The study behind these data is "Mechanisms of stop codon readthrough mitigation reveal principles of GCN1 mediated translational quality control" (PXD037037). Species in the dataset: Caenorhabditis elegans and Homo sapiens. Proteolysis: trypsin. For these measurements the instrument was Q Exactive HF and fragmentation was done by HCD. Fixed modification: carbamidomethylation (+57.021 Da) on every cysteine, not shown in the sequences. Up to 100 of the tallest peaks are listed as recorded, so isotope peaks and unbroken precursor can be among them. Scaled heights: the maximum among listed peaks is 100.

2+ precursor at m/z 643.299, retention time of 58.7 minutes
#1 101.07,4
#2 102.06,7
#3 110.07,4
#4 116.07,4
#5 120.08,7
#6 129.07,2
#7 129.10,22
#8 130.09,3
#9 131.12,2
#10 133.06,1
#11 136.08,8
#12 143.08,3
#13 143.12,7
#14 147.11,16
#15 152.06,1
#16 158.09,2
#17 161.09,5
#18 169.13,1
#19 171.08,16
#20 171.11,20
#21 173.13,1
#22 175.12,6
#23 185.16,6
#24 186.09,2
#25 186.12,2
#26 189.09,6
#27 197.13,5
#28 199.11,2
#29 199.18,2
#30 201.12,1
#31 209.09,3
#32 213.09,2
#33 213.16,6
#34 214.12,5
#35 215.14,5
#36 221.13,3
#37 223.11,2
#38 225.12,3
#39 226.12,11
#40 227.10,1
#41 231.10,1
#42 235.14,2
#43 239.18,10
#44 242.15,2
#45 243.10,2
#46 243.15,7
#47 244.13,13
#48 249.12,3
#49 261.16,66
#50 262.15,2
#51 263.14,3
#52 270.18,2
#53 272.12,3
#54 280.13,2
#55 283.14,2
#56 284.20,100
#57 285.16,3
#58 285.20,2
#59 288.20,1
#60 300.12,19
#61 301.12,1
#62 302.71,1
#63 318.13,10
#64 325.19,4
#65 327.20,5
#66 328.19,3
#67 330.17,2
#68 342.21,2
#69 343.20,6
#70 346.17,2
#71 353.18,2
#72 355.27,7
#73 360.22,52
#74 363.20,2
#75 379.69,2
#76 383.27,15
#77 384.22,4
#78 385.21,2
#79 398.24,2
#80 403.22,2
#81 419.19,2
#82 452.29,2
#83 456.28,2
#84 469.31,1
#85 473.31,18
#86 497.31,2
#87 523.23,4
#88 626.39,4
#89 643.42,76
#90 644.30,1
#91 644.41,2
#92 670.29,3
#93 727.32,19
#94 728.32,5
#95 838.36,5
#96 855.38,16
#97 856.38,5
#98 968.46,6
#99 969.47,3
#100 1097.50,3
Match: STEIQGFCTSR
How sure: near certain
Could also be: none close
Modifications: only the fixed ones; Calculated monoisotopic mass: 1284.5769 Da; Neutral mass: 1284.583 Da; Order taken from the database: S1-T2
Ions assigned:
* 175.12 = y1
* 262.15 = y2
* 363.20 = y3
* 523.23 = y4
* 670.29 = y5
* 727.32 = y6
* 855.38 = y7
* 968.46 = y8
* 1097.50 = y9
* 189.09 = b2
* 318.13 = b3
* 158.09 = y1-NH3
* 346.17 = y3-NH3
* 838.36 = y7-NH3
* 419.19 = y7-H2O 2+
* 171.08 = b2-H2O
* 300.12 = b3-H2O
* 161.09 = a2
* 101.07 = Imm-Q
* 102.06 = Imm-E
* 120.08 = Imm-F
* 301.12 = b3-H2O M+1
* 728.32 = y6 M+1
* 856.38 = y7 M+1
* 969.47 = y8 M+1